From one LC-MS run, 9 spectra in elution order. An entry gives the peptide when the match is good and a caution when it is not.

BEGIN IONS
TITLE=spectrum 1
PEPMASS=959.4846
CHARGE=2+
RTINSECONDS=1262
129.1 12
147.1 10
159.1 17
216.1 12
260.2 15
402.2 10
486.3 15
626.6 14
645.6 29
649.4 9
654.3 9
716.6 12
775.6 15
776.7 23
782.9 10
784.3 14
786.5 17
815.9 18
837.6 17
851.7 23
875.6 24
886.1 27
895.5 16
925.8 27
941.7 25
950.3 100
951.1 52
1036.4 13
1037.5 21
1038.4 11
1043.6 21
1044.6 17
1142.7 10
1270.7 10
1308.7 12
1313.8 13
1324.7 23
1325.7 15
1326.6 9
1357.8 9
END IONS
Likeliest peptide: NTWASSQVHTRYPEIK picked at isotope +1
Confidence: almost certain, 99%
Formula: C85H129N25O26
Share of listed intensity explained: 43%
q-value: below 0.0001
Taxon: Mus musculus
Order not fixed by the main ion series: N1-T2, A4-S5, H9-R11, P13-E14
What each peak is: y1-H2O at 129.1; y1 at 147.1; imm W at 159.1; b2 at 216.1; y2 at 260.2; b3 at 402.2; y4 at 486.3; y5 at 649.4; b12++ at 716.6; y14++ at 851.7; b15++ at 886.1; precursor-H2O++ at 950.3; y8 at 1043.6; y8 iso1 at 1044.6; y9 at 1142.7; y10 at 1270.7; y11 at 1357.8

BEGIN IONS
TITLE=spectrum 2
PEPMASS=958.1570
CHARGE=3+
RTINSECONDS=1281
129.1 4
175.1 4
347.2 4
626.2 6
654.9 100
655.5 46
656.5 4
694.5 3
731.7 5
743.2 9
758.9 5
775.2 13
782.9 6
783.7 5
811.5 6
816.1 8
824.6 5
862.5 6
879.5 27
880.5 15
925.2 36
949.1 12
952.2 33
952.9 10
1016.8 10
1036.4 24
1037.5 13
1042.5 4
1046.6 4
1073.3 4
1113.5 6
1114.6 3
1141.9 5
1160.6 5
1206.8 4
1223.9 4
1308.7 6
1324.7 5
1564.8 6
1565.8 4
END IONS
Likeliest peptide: EAFLEHLKQKYPHHATAIMGHQER picked at isotope +1
Confidence: almost certain, 98%
Formula: C128H195N39O35S
Share of listed intensity explained: 18%
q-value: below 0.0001
Order not fixed by the main ion series: E1-E5, K8-K10, Y11-H13, T16-M19, G20-E23
What each peak is: y1 at 175.1; y5 at 626.2; b12++ or y13++ at 743.2; b13++ at 811.5; y14++ at 824.6; y15-H2O++ at 879.5; y17++ at 1016.8; y9 at 1042.5; y18++ at 1073.3; y10 at 1113.5; y19++ at 1141.9

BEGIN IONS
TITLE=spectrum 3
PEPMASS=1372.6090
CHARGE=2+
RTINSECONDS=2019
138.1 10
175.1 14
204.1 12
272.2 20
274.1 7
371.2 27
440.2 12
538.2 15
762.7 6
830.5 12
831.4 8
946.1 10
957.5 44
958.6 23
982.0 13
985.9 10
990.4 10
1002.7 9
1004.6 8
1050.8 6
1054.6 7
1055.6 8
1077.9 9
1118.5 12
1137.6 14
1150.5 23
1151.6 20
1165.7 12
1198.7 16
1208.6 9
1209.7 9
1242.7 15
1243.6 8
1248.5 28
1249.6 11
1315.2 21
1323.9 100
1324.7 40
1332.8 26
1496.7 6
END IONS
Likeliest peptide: LSVDNNTSATDYKSPPAENSDS(ph)PVR
Confidence: almost certain, 98%
Formula: C110H175N32O48P
Mass error: +2.2 ppm
Share of listed intensity explained: 55%
Taxon: Mus musculus
Order not fixed by the main ion series: L1-D4, N5-S8, A9-D11, Y12-S14, A17-E18, N19-D21
What each peak is: y1 at 175.1; a3 at 272.2; y2 at 274.1; y3 at 371.2; y4-H3PO4 at 440.2; y4 at 538.2; b8 at 831.4; b18++ at 946.1; y17++ at 957.5; y19-H3PO4++ at 1002.7; y9 at 1054.6; b11 at 1118.5; y11-H3PO4 at 1150.5; y21++ at 1165.7; y11 at 1248.5; y11 iso1 at 1249.6; precursor-H3PO4++ at 1323.9; b14 at 1496.7

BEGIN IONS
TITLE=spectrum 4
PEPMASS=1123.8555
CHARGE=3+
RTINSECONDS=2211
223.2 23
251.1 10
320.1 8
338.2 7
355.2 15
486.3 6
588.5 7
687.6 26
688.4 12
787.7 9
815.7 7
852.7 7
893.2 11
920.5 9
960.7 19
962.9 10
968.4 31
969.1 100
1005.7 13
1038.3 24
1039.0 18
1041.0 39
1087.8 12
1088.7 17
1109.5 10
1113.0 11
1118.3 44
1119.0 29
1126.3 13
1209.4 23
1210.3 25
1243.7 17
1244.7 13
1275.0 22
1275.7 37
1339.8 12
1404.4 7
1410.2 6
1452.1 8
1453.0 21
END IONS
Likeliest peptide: SYSEPEKMNEVGVSEEAEPTPCGPPRPAQ(deam)PR
Confidence: less likely, 20%
Other contenders: SYSEPEKMNEVGVSEEAEPTPCGPPRPAQPR picked at isotope +1 (less likely, 15%)
What each peak is under the best match: a2 at 223.2; b2 at 251.1; b3-H2O at 320.1; b3 at 338.2; y15++ at 787.7; y16++ at 852.7; y25+++ at 893.2; y18++ at 960.7; y27+++ at 968.4; y29+++ at 1041.0; precursor-H2O+++ at 1118.3; y23++ at 1209.4; y24++ or b24++ at 1275.0; y27++ at 1452.1

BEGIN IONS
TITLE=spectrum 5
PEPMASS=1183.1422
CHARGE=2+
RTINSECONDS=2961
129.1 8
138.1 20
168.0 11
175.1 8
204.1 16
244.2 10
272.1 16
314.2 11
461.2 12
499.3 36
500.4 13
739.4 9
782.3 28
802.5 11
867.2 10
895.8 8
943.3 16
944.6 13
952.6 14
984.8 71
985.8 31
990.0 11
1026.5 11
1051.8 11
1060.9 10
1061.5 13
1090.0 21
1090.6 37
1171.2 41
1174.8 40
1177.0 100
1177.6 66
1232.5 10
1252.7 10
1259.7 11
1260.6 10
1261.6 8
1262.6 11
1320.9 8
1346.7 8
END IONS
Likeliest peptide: AIEFLNNPPEEAPRKPGIFPK picked at isotope +1
Confidence: highly likely, 90%
Formula: C110H170N28O30
Share of listed intensity explained: 19%
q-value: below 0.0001
Order not fixed by the main ion series: A1-I2, P8-F19, P20-K21
What each peak is: y1-H2O at 129.1; y2 at 244.2; b3 at 314.2; b4 at 461.2; y14++ at 782.3; b7 at 802.5; y16++ at 895.8; y17++ at 952.6; y18++ at 1026.5; y19++ at 1090.6

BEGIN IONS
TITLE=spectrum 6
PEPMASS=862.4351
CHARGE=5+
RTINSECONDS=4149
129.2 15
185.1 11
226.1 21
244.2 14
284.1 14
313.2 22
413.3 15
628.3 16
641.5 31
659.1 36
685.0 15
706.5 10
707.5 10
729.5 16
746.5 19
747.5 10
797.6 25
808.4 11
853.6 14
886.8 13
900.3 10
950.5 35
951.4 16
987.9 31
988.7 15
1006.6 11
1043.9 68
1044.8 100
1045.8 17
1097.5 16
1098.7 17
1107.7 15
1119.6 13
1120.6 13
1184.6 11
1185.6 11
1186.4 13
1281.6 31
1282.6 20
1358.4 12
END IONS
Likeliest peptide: FIREVTPYIKKPSLVSDLPWEGASPQSPSFSGSEDSGSPK picked at isotope +1
Confidence: highly likely, 85%
Other contenders: FIREVTPYIKKPSLVSDLPWEGASPQ(deam)SPSFSGSEDSGSPK (less likely, 5%)
Either deamidation, or the instrument picked a heavier isotope.
Formula: C194H296N48O63
Share of listed intensity explained: 58%
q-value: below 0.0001
Taxon: Mus musculus
Order not fixed by the main ion series: F1-T6, P7-Y8, K10-V15, S16-D17, P19-S24, P25-Q26, S31-S38, P39-K40
What each peak is under the best match: y1-H2O at 129.2; y2-H2O at 226.1; y2 at 244.2; y3-H2O at 313.2; b5-NH3 at 628.3; y13++ at 641.5; y14++ at 685.0; b6-NH3 at 729.5; b6 at 746.5; b6 iso1 at 747.5; y16++ at 797.6; b15++ at 886.8; y10 at 950.5; y10 iso1 at 951.4; b17++ at 987.9; b8 at 1006.6; b18++ at 1043.9; y11 at 1097.5; b9 at 1119.6; y12 at 1184.6; y13 at 1281.6; y13 iso1 at 1282.6

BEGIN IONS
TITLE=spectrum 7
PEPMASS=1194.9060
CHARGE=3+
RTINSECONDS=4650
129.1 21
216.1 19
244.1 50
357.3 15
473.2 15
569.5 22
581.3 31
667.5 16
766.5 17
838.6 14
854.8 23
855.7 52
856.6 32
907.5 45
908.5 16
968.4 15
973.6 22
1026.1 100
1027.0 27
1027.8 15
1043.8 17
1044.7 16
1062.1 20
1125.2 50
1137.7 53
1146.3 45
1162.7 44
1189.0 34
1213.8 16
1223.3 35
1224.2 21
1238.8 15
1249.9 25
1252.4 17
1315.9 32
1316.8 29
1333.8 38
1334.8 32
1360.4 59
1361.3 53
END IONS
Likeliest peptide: SQKEEDEQEDLTKDMEDPTPVPNIEEVVLPK picked at isotope +1
Confidence: highly likely, 90%
Formula: C152H245N37O60S
Share of listed intensity explained: 45%
Taxon: Mus musculus
Order not fixed by the main ion series: S1-Q2, K3-E4, E5-D14, M15-E16, P18-T19, P20-V21, P22-V28, P30-K31
What each peak is: y1-H2O at 129.1; b2 at 216.1; y2 at 244.1; y3 at 357.3; b4 at 473.2; y10++ at 569.5; y12++ or y6-NH3 at 667.5; y14++ at 766.5; b14++ at 838.6; b16++ at 968.4; b17++ at 1026.1; b19++ at 1125.2; y10 at 1137.7; precursor-H2O+++ at 1189.0; b21++ at 1223.3; y12 at 1333.8; y12 iso1 at 1334.8

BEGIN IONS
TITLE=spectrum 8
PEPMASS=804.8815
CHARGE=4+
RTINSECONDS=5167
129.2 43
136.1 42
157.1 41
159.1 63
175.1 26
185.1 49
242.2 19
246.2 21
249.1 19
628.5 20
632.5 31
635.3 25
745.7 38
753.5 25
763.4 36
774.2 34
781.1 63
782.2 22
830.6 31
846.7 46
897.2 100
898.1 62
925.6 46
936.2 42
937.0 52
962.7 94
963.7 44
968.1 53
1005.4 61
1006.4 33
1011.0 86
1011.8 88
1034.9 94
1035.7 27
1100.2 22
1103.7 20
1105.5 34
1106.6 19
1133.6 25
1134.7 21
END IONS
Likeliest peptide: LAEQYREQSWMTMANLEKELQEMEAR picked at isotope +2
Confidence: highly likely, 95%
Formula: C136H216N38O46S3
Share of listed intensity explained: 60%
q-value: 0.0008
Taxon: Mus musculus
Order not fixed by the main ion series: E3-W10, A14-E17, E19-L20, E22-E24
What each peak is: imm Y at 136.1; a2 or y1-H2O at 157.1; imm W at 159.1; y1 at 175.1; b2 at 185.1; y2 at 246.2; y5 at 635.3; b12-H2O++ at 753.5; y6 at 763.4; y13++ at 781.1; y14++ at 846.7; y15++ at 897.2; y16++ at 962.7; y23+++ or b16-H2O++ at 968.1; y8 at 1005.4; y8 iso1 at 1006.4; y24+++ at 1011.0; y25+++ at 1034.9; b9 or b18++ at 1105.5; y9 at 1133.6; y9 iso1 at 1134.7

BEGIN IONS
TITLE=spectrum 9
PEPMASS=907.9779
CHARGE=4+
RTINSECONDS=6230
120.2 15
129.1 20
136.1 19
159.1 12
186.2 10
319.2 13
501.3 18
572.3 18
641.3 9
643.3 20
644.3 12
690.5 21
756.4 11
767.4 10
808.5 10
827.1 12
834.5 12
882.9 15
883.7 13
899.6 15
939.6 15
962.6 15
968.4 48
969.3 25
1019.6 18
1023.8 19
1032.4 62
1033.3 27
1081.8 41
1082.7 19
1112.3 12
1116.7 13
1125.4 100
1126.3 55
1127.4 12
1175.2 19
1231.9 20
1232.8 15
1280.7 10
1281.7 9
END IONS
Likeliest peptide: SDGIKGLYQGFNVSVQGIIIYRAAYFGIYDTAK picked at isotope +1
Confidence: highly likely, 85%
Formula: C169H255N41O48
Share of listed intensity explained: 57%
Taxon: Mus musculus
Order not fixed by the main ion series: S1-K5, G6-Y8, F11-N12, I18-F26, G27-D30, T31-K33
What each peak is: imm F at 120.2; y1-H2O at 129.1; imm Y at 136.1; y3 at 319.2; b5 at 501.3; b12++ at 641.3; b13++ at 690.5; y7 at 767.4; b8 at 834.5; y16++ at 939.6; b9 at 962.6; y17++ at 968.4; b10 at 1019.6; y18++ at 1032.4; y19++ at 1081.8; y20++ at 1125.4; y22++ or b23-H2O++ at 1231.9; b12 at 1280.7; b12 iso1 at 1281.7

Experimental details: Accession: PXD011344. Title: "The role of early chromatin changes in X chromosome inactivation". Sample: Mus musculus. The study examines the order of chromatin and transcription changes during X chromosome loss of activity, induced by doxycycline-driven Xist expression in female mouse embryonic stem cells. To find HDAC3 interaction partners, anti-FLAG immunoprecipitations from endogenously 3xFLAG-tagged HDAC3 cells were compared with untagged parental cells by label-free mass spectrometry, in five replicates each. Recorded for this sample: strain: TX1072 female embryonic stem cell line or derived clone; material: embryonic stem cell nuclear extract; extract: anti-FLAG immunoprecipitation, on-bead digest. The digest was prepared with trypsin. How were the spectra acquired? On Orbitrap Fusion, using HCD. Fragment tolerance: 0.5 m/z.